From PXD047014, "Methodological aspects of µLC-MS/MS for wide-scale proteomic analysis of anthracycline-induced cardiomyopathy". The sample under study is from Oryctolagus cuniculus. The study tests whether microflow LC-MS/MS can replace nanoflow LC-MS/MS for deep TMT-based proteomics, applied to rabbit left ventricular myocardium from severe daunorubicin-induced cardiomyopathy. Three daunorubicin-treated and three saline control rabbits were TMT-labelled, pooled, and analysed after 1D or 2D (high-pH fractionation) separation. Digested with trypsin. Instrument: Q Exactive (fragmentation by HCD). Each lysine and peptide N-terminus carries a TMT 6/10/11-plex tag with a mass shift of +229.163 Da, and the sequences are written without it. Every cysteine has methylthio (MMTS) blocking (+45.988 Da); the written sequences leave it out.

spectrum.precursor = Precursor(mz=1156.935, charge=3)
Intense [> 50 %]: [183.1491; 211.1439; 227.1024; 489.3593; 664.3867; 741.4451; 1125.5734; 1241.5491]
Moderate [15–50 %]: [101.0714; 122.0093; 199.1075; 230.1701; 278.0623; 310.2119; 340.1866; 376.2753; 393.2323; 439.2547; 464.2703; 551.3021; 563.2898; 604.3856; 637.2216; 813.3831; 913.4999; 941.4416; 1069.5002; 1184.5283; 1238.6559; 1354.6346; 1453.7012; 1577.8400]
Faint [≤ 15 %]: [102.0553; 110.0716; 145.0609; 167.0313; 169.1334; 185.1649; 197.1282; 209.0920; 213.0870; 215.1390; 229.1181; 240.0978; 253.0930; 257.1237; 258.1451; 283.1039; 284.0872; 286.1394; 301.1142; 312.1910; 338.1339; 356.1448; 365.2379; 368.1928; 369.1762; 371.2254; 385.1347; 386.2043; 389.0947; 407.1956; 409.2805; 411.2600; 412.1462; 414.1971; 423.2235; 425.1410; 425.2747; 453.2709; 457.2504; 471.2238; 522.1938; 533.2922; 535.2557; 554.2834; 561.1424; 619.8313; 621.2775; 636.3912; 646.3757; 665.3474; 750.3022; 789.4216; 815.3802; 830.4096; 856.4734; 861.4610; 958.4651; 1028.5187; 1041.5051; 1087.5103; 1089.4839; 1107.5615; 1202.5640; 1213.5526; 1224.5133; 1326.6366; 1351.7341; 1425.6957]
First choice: YASICQQN(+0.98)GIVPIVEPEILPDGDHDLK - confident
Modified residues: deamidation on N8
Elemental formula: C148[13C]8H248N34[15N]2O48S2
Theoretical neutral mass: 3467.7722 Da
Matched intensity: 88%
Bonds covered: 22 of 26
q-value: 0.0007
Neutral mass: 3467.783 Da
Residues whose order the peaks leave open: P12-E15, P16-E17
Marked peaks: Imm-Q at 101.0714, Imm-E at 102.0553, Imm-H at 110.0716, int VP-CO at 169.1334, int PI-CO at 183.1491, int VP at 197.1282, int EP-CO at 199.1075, int EP-H2O at 209.0920, int PI at 211.1439, int PD at 213.0870, int EP at 227.1024, int VE at 229.1181, tag ion at 230.1701, int DH at 253.0930, int QQ at 257.1237, int CQ at 278.0623, int N(+0.98)GI at 286.1394, int QN(+0.98)G at 301.1142, int IVP at 310.2119, int EPE-H2O at 338.1339, int PEI at 340.1866, int EPE at 356.1448, a1 at 365.2379, y4²⁺ at 371.2254, y1 at 376.2753, int PDGD at 385.1347, b1 at 393.2323, int VPIV at 409.2805, int QN(+0.98)GI at 414.1971, int DGDH at 425.1410, int PIVE at 439.2547, int PEIL at 453.2709, y6²⁺ at 457.2504, b2 at 464.2703, y2 at 489.3593, int PDGDH at 522.1938, b3-H2O at 533.2922, b3 at 551.3021, y8-H2O²⁺ at 554.2834, y8²⁺ at 563.2898, y3 at 604.3856, y9²⁺ at 619.8313, a4 at 636.3912, int PDGDHD at 637.2216, b4-H2O at 646.3757, b4 at 664.3867, int PIVEPE at 665.3474, y4 at 741.4451, y12²⁺ at 789.4216, b5 at 813.3831, y5 at 856.4734, y6 at 913.4999, b6 at 941.4416, y7 at 1028.5187, a7 at 1041.5051, b7 at 1069.5002, y8-H2O at 1107.5615, y8 at 1125.5734, b8 at 1184.5283, a9 at 1213.5526, b9-NH3 at 1224.5133, y9 at 1238.6559, b9 at 1241.5491, a10 at 1326.6366, y10 at 1351.7341, b10 at 1354.6346, b11 at 1453.7012, y12 at 1577.8400